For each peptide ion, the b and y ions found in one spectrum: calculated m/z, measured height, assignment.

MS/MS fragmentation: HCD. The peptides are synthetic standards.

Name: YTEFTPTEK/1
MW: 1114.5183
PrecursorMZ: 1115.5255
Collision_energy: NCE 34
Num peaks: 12
147.113 3 y1
265.118 8 b2
276.155 11 y2
377.203 10 y3
394.161 10 b3
474.256 100 y4
541.229 4 b4
575.304 18 y5
642.277 5 b5
722.372 7 y6
851.415 4 y7
952.462 2 y8

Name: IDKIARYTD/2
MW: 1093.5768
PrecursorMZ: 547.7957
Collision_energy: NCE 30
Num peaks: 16
134.045 9 y1
229.118 17 b2
235.092 6 y2
357.213 19 b3
430.753 2 b7++
433.740 97 y7++
470.297 22 b4
491.254 70 y8++
541.334 3 b5
554.257 12 y4
625.294 100 y5
697.436 5 b6
738.378 94 y6
860.499 4 b7
866.473 30 y7
981.500 27 y8

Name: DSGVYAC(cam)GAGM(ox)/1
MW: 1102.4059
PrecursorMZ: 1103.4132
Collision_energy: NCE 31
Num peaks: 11
166.053 13 y1
223.075 38 y2
260.088 11 b3
294.112 22 y3
351.133 43 y4
359.156 42 b4
511.164 100 y5
522.219 14 b5
582.201 40 y6
593.257 30 b6
745.264 18 y7

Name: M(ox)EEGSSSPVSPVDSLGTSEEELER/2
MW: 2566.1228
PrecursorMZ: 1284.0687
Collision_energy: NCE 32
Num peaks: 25
175.119 17 y1
277.085 33 b2
304.162 9 y2
406.128 30 b3
417.246 15 y3
463.149 16 b4
546.288 13 y4
550.181 19 b5
637.213 7 b6
675.331 12 y5
724.245 9 b7
804.373 9 y6
891.405 19 y7
920.367 8 b9
922.450 13 y17++
992.453 13 y8
1049.475 64 y9
1162.559 16 y10
1249.591 54 y11
1364.618 33 y12
1463.686 7 y13
1560.739 100 y14
1647.771 60 y15
1843.892 58 y17
1930.924 7 y18

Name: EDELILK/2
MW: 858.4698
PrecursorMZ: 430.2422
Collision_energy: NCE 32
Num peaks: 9
147.113 87 y1
245.077 10 b2
260.197 100 y2
373.281 42 y3
374.119 3 b3
486.365 23 y4
487.203 1 b4
615.408 15 y5
730.435 9 y6

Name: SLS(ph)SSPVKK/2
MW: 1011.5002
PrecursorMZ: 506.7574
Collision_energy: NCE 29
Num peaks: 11
147.113 42 y1
201.123 61 b2
275.208 30 y2
368.122 10 b3
374.276 3 y3
406.699 30 y7++
471.329 43 y4
558.361 32 y5
645.393 65 y6
738.307 4 b7
812.391 100 y7

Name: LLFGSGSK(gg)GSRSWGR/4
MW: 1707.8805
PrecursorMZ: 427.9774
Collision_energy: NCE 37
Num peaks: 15
175.119 18 y1
227.175 9 b2
232.140 4 y2
331.180 2 y5++
374.696 2 y6++
403.207 26 y7++
418.220 5 y3
505.252 12 y4
524.276 7 y8++
524.775 3 b10++
567.792 18 y9++
596.302 24 y10++
639.819 50 y11++
668.329 100 y12++
741.863 14 y13++

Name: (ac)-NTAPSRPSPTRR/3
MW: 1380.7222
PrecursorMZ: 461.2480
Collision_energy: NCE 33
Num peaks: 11
175.119 48 y1
258.108 24 b2
265.164 1 y4++
329.146 2 b3
357.206 6 y6++
478.773 4 y8++
527.299 100 y9++
529.320 2 y4
562.818 26 y10++
613.342 24 y11++
713.405 4 y6

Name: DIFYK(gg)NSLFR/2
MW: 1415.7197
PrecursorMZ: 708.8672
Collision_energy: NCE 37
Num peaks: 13
175.119 38 y1
229.118 52 b2
322.187 18 y2
376.187 10 b3
435.271 11 y3
439.746 8 y6++
521.277 14 y7++
522.303 28 y4
594.812 4 y8++
636.346 92 y5
878.484 100 y6
1041.548 93 y7
1188.616 61 y8

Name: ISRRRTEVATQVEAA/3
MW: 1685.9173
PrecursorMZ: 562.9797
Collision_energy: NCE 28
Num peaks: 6
161.092 33 y2
290.135 4 y3
649.868 59 b11++
699.402 55 b12++
763.924 100 b13++
799.442 10 b14++

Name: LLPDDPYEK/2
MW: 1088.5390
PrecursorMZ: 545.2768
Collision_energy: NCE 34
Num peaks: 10
147.113 11 y1
227.175 19 b2
276.155 17 y2
432.193 94 y7++
439.219 6 y3
536.271 100 y4
651.298 24 y5
766.325 34 y6
863.378 78 y7
976.462 1 y8